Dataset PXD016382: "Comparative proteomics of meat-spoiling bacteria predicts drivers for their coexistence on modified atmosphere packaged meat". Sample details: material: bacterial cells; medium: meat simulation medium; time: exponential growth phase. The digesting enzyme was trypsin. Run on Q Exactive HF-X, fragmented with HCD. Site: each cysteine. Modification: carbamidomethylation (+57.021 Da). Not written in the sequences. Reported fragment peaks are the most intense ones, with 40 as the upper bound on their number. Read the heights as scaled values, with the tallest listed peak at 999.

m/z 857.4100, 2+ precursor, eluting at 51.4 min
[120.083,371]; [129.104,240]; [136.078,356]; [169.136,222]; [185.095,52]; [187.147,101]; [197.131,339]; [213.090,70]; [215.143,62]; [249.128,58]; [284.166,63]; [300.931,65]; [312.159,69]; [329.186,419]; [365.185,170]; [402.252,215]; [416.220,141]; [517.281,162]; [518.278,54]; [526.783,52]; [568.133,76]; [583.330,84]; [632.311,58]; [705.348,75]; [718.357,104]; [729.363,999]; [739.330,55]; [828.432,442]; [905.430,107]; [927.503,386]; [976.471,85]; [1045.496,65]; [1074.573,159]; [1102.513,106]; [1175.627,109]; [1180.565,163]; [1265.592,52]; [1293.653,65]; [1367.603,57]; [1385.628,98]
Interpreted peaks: no ion series assigned
Proposed sequence: no peptide assigned